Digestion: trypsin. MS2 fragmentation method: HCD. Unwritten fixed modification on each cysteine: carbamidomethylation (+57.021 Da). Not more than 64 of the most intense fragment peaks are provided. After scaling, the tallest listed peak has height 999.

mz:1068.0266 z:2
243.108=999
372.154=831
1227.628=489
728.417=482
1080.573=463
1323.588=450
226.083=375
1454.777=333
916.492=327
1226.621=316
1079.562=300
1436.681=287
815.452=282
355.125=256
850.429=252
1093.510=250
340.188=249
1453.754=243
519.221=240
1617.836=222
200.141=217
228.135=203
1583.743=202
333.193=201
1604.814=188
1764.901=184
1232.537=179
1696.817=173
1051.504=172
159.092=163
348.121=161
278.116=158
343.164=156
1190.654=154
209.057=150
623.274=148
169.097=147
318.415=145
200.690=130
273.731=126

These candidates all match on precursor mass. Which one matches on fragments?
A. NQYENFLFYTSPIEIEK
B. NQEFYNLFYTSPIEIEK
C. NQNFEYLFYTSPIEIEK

Select B (NQEFYNLFYTSPIEIEK).

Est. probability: 0.99
Peak identities: {"728.417": "y6", "815.452": "y7", "916.492": "y8", "1079.562": "y9", "1226.621": "y10", "1453.754": "y12", "243.108": "b2", "372.154": "b3", "519.221": "b4", "226.083": "b2-NH3", "355.125": "b3-NH3", "200.141": "internal-NL-CO", "228.135": "internal-NL", "340.188": "internal-PIE"}